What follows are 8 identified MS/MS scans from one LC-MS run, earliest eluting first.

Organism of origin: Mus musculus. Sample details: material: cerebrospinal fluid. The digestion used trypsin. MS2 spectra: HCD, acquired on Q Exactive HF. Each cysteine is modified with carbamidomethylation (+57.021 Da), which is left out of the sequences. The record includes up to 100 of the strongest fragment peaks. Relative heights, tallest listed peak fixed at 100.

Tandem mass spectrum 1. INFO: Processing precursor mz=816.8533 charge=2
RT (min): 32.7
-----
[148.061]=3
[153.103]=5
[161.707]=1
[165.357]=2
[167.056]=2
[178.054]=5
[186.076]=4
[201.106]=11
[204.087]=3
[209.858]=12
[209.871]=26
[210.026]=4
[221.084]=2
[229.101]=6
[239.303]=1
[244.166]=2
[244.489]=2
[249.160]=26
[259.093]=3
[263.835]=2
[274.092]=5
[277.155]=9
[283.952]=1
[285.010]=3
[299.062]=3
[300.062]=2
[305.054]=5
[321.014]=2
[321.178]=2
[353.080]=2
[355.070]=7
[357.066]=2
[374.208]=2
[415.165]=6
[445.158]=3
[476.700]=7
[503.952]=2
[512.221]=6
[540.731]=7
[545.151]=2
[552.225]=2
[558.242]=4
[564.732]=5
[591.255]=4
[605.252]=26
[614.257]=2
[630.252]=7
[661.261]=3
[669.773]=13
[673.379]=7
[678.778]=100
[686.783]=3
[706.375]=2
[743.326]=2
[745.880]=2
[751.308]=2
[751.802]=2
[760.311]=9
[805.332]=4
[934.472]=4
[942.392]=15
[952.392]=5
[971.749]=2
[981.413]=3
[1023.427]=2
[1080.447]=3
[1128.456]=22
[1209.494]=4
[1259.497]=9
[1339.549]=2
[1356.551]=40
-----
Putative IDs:
1) IYPMGEHREDAGEE - 99%
Modified residues: none
Mass error: +2.1 ppm
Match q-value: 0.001
Protein: Secretogranin-1 (Chgb, P16014)
Interpreted peaks:
148.061 y1
805.332 y7
942.392 y8
1128.456 y10
564.732 y10^2
1259.497 y11
630.252 y11^2
1356.551 y12
678.778 y12^2
760.311 y13^2
277.155 b2
374.208 b3
743.326 b13^2
259.093 y2-H2O
669.773 y12-H2O^2
751.308 y13-H2O^2
751.802 y13-NH3^2
249.160 a2
201.106 PM-CO internal
229.101 PM internal
415.165 PMGE internal
552.225 PMGEH internal

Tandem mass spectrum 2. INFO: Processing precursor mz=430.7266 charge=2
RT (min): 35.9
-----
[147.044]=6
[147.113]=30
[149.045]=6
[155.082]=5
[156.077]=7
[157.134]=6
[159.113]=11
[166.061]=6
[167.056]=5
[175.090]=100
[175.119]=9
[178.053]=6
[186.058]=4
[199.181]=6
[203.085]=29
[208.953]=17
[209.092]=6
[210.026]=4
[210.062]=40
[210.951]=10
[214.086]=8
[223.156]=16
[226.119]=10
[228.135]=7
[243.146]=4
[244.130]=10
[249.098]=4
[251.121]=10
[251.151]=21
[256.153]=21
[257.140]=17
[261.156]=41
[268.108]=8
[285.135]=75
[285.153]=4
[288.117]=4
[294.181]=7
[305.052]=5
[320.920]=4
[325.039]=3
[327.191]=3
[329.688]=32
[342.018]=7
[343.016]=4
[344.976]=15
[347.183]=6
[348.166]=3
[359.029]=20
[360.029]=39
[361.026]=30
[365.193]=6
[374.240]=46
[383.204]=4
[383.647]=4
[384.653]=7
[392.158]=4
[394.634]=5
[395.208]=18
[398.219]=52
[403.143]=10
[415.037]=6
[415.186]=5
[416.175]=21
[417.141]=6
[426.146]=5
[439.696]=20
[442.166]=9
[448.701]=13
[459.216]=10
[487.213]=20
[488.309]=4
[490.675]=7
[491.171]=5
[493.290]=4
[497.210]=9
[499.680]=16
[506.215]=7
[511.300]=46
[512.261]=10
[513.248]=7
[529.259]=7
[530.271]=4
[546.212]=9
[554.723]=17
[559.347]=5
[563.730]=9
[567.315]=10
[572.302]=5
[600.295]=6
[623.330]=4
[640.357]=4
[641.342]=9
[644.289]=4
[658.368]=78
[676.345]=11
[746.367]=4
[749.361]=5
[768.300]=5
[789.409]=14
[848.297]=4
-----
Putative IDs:
1) AMFHINK - 99%
Modified residues: none
Mass error: +1.4 ppm
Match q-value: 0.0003
Protein: Fetuin-B (Fetub, Q9QXC1)
Interpreted peaks:
147.113 y1
261.156 y2
374.240 y3
511.300 y4
256.153 y4^2
658.368 y5
329.688 y5^2
789.409 y6
395.208 y6^2
203.085 b2
487.213 b4
600.295 b5
243.146 y2-H2O
244.130 y2-NH3
493.290 y4-H2O
641.342 y5-NH3
175.090 a2
459.216 a4
572.302 a5
365.193 HIN internal
398.219 FHI internal
416.175 MFH internal
512.261 FHIN internal
529.259 MFHI internal

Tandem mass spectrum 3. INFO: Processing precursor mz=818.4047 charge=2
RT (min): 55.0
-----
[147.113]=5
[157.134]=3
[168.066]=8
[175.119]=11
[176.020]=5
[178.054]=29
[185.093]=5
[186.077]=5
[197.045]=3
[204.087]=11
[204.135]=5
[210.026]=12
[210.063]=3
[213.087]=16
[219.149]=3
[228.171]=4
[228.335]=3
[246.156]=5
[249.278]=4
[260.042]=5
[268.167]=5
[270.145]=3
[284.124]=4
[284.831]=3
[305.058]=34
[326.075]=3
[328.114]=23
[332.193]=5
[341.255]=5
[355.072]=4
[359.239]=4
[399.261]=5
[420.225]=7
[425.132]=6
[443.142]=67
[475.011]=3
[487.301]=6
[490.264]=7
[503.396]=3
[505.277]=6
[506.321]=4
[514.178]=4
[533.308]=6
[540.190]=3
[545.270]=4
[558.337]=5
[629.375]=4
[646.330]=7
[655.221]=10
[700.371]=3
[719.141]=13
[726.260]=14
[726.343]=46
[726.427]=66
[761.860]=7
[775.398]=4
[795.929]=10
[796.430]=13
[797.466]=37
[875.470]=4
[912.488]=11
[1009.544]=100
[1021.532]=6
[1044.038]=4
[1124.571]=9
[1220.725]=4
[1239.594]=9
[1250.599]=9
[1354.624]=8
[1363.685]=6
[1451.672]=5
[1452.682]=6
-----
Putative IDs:
1) LAPDDDPDAPAAQLAR - 99%
Modified residues: none
Mass error: +3.0 ppm
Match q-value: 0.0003
Protein: ProSAAS (Pcsk1n, Q9QXV0)
Interpreted peaks:
175.119 y1
246.156 y2
359.239 y3
487.301 y4
558.337 y5
629.375 y6
726.427 y7
797.466 y8
912.488 y9
1009.544 y10
505.277 y10^2
1124.571 y11
1239.594 y12
1354.624 y13
1451.672 y14
726.343 y14^2
761.860 y15^2
157.134 a2
185.093 PD-CO internal
213.087 PD internal
284.124 APD internal
328.114 PDD internal
443.142 PDDD internal
655.221 PDDDPD internal
1452.682 y14 iso1

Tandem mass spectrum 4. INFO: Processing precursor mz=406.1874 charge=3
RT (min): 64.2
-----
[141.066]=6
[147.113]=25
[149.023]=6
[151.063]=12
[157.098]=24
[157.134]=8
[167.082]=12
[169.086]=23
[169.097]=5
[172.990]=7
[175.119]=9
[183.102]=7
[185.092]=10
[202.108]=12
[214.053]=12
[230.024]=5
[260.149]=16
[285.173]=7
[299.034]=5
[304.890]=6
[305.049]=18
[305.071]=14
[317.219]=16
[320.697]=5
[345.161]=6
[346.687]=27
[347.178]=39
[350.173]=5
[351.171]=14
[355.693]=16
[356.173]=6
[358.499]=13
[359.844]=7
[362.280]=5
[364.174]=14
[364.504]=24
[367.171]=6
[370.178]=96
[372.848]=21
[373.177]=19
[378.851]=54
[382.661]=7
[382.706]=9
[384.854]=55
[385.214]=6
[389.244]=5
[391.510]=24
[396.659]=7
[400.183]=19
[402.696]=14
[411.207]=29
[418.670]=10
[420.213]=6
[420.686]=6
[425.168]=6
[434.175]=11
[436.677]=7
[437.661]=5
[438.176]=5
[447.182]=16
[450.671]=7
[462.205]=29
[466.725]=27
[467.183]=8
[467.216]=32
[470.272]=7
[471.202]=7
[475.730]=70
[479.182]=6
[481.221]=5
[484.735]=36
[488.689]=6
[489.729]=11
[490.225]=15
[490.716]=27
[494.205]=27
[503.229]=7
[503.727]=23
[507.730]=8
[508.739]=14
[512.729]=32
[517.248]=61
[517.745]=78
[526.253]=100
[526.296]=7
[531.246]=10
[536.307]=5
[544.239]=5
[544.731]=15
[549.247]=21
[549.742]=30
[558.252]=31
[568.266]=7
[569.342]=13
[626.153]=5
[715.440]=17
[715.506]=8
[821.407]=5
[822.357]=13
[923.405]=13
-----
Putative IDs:
1) TM[+15.9949]EEILEGLK with a calcium ion in place of two protons (+37.947 Da); the site is not settled - 90%
Protein: Serine protease inhibitor A3K (Serpina3k, P07759)
Interpreted peaks:
147.113 y1
317.219 y3
355.693 y6^2
420.213 y7^2
484.735 y8^2
558.252 y9^2
467.183 y4-NH3
346.687 y6-H2O^2
347.178 y6-NH3^2
821.407 y7-H2O
411.207 y7-H2O^2
475.730 y8-H2O^2
526.253 y9-CH4SO^2
549.247 y9-H2O^2
549.742 y9-NH3^2
185.092 b2-CH4SO
384.854 precursor-CH4SO^3
400.183 precursor-H2O^3

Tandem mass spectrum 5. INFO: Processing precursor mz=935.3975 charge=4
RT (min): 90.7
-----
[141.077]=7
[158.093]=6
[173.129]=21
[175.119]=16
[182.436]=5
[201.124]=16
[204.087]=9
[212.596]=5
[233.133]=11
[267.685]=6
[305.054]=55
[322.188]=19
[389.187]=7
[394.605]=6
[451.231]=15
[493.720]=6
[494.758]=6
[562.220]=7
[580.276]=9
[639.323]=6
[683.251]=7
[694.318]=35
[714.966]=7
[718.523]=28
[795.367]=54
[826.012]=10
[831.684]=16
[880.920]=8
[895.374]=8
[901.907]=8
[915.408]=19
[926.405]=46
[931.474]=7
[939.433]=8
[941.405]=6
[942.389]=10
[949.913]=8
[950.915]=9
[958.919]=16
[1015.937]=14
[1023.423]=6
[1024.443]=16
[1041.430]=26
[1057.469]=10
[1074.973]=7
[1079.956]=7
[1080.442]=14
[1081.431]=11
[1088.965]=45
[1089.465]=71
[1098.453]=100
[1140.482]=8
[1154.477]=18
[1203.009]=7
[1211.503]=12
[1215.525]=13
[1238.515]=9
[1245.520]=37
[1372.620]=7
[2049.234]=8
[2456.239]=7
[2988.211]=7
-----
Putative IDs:
1) M[+15.9949]IQLHNGEYSNGQHGFSMEMNAFGDMTNEEFR at M+1 - 98%
Modified residues: oxidation on M1
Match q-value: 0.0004
Protein: Procathepsin L (Ctsl, P06797)
Interpreted peaks:
175.119 y1
322.188 y2
451.231 y3
580.276 y4
694.318 y5
795.367 y6
926.405 y7
1041.430 y8
1098.453 y9
1245.520 y10
389.187 b3
639.323 b5
939.433 b8
915.408 b16^2
958.919 b17^2
1024.443 b18^2
1088.965 b19^2
1154.477 b20^2
1211.503 b21^2
831.684 b22^3
158.093 y1-NH3
1023.423 y8-H2O
1080.442 y9-H2O
1081.431 y9-NH3
949.913 b17-H2O^2
1015.937 b18-NH3^2
1079.956 b19-H2O^2
1238.515 b22-NH3^2
233.133 a2
1089.465 b19^2 iso1

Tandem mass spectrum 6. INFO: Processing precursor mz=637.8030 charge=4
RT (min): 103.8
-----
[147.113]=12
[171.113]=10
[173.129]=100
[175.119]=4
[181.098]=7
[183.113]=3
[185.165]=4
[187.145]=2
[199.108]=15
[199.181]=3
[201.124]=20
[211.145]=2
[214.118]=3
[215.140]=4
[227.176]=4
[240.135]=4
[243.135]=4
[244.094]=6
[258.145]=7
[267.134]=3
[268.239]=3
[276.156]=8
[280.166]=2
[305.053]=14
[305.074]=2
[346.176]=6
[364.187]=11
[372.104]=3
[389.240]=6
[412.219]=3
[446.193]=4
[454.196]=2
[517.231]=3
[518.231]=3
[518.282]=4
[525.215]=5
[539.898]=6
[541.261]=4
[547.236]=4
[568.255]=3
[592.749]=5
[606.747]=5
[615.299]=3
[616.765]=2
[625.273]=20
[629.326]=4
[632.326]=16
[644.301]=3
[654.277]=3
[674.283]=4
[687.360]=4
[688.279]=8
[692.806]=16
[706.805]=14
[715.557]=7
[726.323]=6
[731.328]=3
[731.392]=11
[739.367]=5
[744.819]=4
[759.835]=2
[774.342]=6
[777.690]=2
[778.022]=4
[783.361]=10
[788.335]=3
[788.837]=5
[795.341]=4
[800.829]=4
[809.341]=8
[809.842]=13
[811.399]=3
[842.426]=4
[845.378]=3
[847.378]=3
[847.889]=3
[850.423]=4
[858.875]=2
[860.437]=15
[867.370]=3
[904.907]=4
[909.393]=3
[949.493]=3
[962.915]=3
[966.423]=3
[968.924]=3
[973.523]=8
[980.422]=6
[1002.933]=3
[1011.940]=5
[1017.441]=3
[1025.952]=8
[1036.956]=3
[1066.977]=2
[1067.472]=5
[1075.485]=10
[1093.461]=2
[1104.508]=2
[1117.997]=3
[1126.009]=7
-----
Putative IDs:
1) SIPTVNENLENYYLEVNELEK with a potassium ion in place of a proton (+37.956 Da); the site is not settled - 90%
Protein: Lumican (Lum, P51885)
Interpreted peaks:
147.113 y1
276.156 y2
389.240 y3
518.282 y4
632.326 y5
731.392 y6
860.437 y7
973.523 y8
968.924 y15^2
1025.952 y16^2
1075.485 y17^2
1126.009 y18^2
201.124 b2
258.145 y2-H2O
615.299 y5-NH3
842.426 y7-H2O
1017.441 y16-NH3^2
1066.977 y17-NH3^2
183.113 b2-H2O
280.166 b3-H2O
173.129 a2
412.219 PTVN internal
541.261 PTVNE internal
1067.472 y17-NH3^2 iso1

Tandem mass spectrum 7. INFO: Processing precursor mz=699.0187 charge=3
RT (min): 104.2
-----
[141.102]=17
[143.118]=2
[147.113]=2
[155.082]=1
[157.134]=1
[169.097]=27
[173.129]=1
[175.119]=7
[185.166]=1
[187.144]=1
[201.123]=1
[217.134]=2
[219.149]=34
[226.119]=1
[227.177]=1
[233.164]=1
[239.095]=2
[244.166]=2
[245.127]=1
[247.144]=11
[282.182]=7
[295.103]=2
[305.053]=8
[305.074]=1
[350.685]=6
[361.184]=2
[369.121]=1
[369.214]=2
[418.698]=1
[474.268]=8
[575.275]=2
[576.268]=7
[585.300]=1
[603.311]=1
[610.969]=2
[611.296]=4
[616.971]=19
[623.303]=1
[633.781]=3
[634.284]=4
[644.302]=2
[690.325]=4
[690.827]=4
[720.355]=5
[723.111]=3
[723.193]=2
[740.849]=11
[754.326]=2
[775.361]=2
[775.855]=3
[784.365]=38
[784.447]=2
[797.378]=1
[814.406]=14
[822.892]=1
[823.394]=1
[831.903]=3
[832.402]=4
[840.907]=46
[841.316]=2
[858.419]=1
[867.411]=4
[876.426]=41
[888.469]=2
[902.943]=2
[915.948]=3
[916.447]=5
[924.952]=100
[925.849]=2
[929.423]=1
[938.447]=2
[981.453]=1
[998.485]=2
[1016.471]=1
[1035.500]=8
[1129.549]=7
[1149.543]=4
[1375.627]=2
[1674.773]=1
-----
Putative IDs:
1) VFPALSTLDLSDNPELGER with a sodium ion in place of a proton (+21.982 Da) (unlocalised) - 90%
Protein: Monocyte differentiation antigen CD14 (Cd14, P10810)
Interpreted peaks:
175.119 y1
361.184 y3
474.268 y4
603.311 y5
350.685 y6^2
814.406 y7
1016.471 y9
1129.549 y10
633.781 y11^2
690.325 y12^2
740.849 y13^2
784.365 y14^2
840.907 y15^2
876.426 y16^2
924.952 y17^2
616.971 y17^3
998.485 y18^2
247.144 b2
585.300 y5-H2O
797.378 y7-NH3
775.361 y14-H2O^2
775.855 y14-NH3^2
831.903 y15-H2O^2
832.402 y15-NH3^2
915.948 y17-H2O^2
916.447 y17-NH3^2
219.149 a2
141.102 PA-CO internal
169.097 PA internal
173.129 LS-CO internal
201.123 LS internal
217.134 FP-CO internal
245.127 FP internal
282.182 PAL internal
369.214 PALS internal
634.284 y11^2 iso1
690.827 y12^2 iso1

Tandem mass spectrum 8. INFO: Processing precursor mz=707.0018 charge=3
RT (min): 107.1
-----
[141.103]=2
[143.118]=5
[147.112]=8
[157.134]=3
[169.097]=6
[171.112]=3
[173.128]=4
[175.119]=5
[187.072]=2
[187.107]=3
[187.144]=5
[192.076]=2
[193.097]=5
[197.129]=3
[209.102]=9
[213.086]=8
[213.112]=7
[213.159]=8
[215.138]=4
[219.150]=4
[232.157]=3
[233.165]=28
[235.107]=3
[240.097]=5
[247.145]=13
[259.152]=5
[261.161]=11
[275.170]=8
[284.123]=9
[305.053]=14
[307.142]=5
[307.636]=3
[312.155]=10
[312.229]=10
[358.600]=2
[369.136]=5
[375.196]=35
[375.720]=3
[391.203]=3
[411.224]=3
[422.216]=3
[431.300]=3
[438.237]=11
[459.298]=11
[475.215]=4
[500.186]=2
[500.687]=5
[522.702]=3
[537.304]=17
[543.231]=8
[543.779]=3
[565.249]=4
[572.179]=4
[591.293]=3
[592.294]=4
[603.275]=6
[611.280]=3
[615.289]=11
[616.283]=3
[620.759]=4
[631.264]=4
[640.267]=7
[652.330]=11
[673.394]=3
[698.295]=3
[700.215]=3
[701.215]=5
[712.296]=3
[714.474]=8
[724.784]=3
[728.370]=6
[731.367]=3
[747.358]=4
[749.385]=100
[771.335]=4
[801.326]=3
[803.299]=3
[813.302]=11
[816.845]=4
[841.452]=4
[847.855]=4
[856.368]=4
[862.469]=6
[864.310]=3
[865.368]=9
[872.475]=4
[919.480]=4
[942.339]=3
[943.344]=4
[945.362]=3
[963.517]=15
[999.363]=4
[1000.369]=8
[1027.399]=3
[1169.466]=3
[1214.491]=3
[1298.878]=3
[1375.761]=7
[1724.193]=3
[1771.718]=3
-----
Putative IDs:
1) FLEQELETITIPDVYGAK with an iron(III) ion in place of three protons (+52.911 Da) (unlocalised) - 90%
Protein: Phospholipid transfer protein (Pltp, P55065)
Interpreted peaks:
147.112 y1
275.170 y3
438.237 y4
537.304 y5
652.330 y6
749.385 y7
375.196 y7^2
862.469 y8
963.517 y9
261.161 b2
700.215 b5
813.302 b6
942.339 b7
731.367 y7-H2O
233.165 a2
187.144 TI-CO internal
197.129 TI-H2O internal
213.086 PD internal
215.138 TI internal
312.155 PDV internal
603.275 PDVYGA internal